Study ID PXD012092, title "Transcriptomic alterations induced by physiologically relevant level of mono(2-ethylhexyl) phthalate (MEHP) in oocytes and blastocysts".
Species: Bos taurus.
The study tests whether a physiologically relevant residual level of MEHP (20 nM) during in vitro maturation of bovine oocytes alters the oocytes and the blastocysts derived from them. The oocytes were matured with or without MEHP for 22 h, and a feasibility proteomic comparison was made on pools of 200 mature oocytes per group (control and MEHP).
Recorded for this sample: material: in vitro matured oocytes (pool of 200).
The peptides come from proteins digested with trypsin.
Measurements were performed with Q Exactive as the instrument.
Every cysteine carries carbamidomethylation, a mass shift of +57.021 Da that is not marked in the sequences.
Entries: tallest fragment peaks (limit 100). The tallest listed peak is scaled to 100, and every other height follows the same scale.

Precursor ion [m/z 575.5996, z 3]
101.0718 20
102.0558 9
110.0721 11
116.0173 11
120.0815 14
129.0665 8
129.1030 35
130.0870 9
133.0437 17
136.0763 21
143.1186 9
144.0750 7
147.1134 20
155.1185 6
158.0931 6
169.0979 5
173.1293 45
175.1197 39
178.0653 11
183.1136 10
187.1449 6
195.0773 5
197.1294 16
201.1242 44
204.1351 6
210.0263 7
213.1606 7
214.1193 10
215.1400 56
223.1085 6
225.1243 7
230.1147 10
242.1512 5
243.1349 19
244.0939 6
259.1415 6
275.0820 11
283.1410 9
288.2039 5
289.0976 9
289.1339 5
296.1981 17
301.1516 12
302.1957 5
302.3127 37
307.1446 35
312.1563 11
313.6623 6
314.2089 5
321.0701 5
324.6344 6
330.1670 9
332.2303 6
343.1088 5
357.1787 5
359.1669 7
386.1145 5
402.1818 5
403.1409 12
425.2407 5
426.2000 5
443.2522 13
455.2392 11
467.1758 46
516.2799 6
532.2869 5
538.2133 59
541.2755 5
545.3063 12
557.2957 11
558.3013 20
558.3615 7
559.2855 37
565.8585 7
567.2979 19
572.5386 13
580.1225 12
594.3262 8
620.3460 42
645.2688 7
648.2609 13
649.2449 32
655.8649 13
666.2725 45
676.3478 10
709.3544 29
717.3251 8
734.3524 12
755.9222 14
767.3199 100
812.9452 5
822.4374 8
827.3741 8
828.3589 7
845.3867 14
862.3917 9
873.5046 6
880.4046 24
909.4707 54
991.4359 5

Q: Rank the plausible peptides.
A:
  LSLENCQLTQACCK [99%]

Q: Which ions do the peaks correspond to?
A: 101.07 (imm(Q)) | 102.06 (imm(E)) | 129.10 (y1-H2O) | 130.09 (y1-NH3) | 133.04 (imm(C(cam))) | 147.11 (y1) | 173.13 (a2) | 183.11 (b2-H2O) | 201.12 (b2) | 283.14 (int. TQA-H2O) | 289.13 (y2-H2O) | 296.20 (b3-H2O) | 301.15 (int. TQA) | 307.14 (y2) | 312.16 (int. SLE-H2O) | 314.21 (b3) | 330.17 (int. SLE) | 357.18 (int. LEN) | 402.18 (int. CQL) | 403.14 (int. NCQ) | 425.24 (b4-H2O) | 443.25 (b4) | 467.18 (y3) | 538.21 (y4) | 557.30 (b5) | 649.24 (y5-NH3) | 666.27 (y5) | 717.33 (b6) | 767.32 (y6) | 827.37 (b7-H2O) | 828.36 (b7-NH3) | 845.39 (b7) | 862.39 (y7-H2O) | 880.40 (y7) | 991.44 (y8-NH3)

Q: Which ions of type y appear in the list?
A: y1, y2, y3, y4, y5, y6 and y7.

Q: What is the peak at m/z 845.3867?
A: m/z 845.3867 is assigned as b7, that is, the first 7 residues (LSLENCQ), charge 1+.

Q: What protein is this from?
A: NACHT domain-containing protein (LOC100301263, G3N2C1), residues 723 to 736 (other genes whose proteins hold it: 1).